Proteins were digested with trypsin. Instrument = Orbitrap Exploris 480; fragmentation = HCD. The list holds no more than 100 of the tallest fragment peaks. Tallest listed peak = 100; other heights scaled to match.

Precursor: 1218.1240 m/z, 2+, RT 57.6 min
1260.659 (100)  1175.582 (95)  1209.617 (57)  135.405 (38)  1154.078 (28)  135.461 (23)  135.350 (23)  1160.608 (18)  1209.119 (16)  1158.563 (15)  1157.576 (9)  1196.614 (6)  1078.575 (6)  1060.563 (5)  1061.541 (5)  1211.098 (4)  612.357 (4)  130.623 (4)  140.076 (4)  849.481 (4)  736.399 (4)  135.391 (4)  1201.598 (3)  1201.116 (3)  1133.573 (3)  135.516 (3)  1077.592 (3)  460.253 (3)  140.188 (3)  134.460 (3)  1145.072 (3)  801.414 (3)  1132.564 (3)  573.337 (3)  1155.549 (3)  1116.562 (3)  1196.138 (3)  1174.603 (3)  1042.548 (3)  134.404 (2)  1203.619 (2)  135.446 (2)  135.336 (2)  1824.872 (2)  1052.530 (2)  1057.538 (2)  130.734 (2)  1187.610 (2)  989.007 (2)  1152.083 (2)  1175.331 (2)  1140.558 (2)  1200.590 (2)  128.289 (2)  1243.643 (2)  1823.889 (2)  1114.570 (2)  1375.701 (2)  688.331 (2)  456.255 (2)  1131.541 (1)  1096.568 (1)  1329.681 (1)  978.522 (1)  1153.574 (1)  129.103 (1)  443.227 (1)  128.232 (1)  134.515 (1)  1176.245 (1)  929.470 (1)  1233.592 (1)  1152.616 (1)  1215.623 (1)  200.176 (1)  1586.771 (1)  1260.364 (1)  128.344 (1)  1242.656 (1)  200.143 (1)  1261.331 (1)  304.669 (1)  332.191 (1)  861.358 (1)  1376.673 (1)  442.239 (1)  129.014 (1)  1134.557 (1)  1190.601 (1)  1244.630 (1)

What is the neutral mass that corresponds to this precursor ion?
A neutral mass of 2434.233 Da follows from (m/z − 1.00728) × 2.

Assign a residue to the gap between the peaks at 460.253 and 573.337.
The residue mass of leucine or isoleucine (L/I) is 113.084, which matches the gap of 113.084.

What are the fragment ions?
y1-H2O (129.103), y3 (332.191), y4-H2O (442.239), y4-NH3 (443.227), b4 (456.255), y4 (460.253), y5 (573.337), b5 (612.357), y6 (736.399), y7 (849.481), y8 (978.522), b9-H2O (1042.548), b18++ (1052.530), b9 (1060.563), b19++ (1116.562), b20++ (1145.072), y20-NH3++ (1152.083), b10-H2O (1157.576), b10-NH3 (1158.563), y20++ (1160.608), b10 (1175.582), y10 (1203.619), parent-H2O++ (1209.119), parent-NH3++ (1209.617), y11-H2O (1242.656), y11-NH3 (1243.643), y11 (1260.659), b12 (1329.681), y12 (1375.701), b14 (1586.771), y16 (1823.889)

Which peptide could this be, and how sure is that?
- N[Deamidated]ALRRPSYTN[Deamidated]GPQEIYIQQGK 99%

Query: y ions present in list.
y3, y4, y5, y6, y7, y8, y10, y11, y12, y16 and y20.

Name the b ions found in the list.
b4, b5, b9, b10, b12, b14, b18, b19 and b20.

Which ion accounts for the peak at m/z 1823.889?
m/z 1823.889 = y16; the last 16 residues (PSYTNGPQEIYIQQGK), charge 1+.